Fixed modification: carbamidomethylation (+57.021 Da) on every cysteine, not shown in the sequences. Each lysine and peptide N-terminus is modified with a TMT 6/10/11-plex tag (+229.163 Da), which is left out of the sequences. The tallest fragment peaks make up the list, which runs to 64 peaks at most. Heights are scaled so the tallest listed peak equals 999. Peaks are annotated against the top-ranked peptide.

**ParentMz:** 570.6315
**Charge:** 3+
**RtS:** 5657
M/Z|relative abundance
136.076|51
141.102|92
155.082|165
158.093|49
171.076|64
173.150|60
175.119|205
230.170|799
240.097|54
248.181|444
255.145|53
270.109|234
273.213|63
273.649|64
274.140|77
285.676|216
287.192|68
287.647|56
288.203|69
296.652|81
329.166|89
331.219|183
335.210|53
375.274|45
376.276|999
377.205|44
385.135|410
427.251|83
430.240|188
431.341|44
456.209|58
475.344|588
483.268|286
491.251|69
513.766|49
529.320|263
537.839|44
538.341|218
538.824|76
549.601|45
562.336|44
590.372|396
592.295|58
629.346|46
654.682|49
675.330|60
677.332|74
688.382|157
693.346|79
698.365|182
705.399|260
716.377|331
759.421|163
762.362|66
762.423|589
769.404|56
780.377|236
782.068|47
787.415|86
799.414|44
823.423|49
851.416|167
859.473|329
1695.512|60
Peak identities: 155.08 -> int(PG); 230.17 -> cleaved tag; 270.11 -> int(PGD); 376.28 -> y1; 377.21 -> b1; 385.14 -> int(PGDD); 427.25 -> b2-CH4SO; 430.24 -> y6++; 475.34 -> y2; 491.25 -> b2; 590.37 -> y3; 592.30 -> b3; 629.35 -> b4-CH4SO; 675.33 -> b4-H2O; 693.35 -> b4; 705.40 -> y4; 716.38 -> b5-CH4SO; 762.36 -> b5-H2O; 762.42 -> y5; 780.38 -> b5; 787.42 -> b6-CH4SO; 823.42 -> a6; 851.42 -> b6; 859.47 -> y6
Interpretation: M(ox)NTTSAPGDDVK
Probability: 0.99
Mods: oxidation on M1; Chemical formula: C65[13C]8H122N16[15N]2O26S; Theoretical neutral mass: 1708.8707 Da; Mass error: +1.1 ppm; Intensity explained: 61%; Backbone bonds with an ion: 11 of 11; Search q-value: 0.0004; From protein: Dedicator of cytokinesis protein 2 (DOCK2, Q92608); Protein's organism: Homo sapiens; Residues the ladder does not order: none

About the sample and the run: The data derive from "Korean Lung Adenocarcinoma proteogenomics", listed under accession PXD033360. In terms of species, the sample is from Homo sapiens. The sample: material: lung tissue; clinical group: never-smoker lung adenocarcinoma without EGFR or ALK alteration; extract: tryptic peptides, high-pH reversed-phase fraction, global proteome; fraction: 20. The enzyme used for digestion was trypsin. Recorded with HCD fragmentation (instrument: Q Exactive).